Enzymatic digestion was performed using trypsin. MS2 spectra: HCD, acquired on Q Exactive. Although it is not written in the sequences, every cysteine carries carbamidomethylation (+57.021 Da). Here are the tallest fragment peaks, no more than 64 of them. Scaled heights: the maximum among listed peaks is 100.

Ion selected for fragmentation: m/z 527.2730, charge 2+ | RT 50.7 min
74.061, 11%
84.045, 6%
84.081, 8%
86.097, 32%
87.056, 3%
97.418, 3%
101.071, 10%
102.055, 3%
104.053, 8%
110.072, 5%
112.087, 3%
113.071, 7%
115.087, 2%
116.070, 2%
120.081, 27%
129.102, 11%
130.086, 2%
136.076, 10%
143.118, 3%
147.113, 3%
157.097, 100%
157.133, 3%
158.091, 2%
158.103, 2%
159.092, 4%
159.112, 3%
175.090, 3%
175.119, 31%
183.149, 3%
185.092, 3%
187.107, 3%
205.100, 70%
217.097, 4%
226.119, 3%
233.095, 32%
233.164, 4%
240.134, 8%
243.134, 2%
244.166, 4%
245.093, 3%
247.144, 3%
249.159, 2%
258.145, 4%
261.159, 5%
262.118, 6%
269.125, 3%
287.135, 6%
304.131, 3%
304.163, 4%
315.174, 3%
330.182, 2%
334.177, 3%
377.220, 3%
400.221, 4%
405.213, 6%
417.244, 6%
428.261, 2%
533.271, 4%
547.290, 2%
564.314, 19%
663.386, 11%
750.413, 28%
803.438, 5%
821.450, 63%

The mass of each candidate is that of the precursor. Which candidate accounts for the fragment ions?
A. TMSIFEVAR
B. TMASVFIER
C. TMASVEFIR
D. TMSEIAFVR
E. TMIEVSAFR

B.

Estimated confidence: very strong, 99%
Assignments: a1 74.061, imm E-18 84.045, imm L/I 86.097, imm E 102.055, imm M 104.053, imm R-17 112.087, imm F 120.081, y1-17 158.091, int(SV-28) 159.112, y1 175.119, int(SV) 187.107, a2 205.100, b2 233.095, int(FI-28) 233.164, int(ASV-18) 240.134, int(IE) 243.134, int(VF) 247.144, int(ASV) 258.145, int(FI) 261.159, y2-17 287.135, b3 304.131, y2 304.163, int(SVF) 334.177, y3-17 400.221, int(ASVF) 405.213, y3 417.244, y4-17 547.290, y4 564.314, y5 663.386, y6 750.413, y7-18 803.438, y7 821.450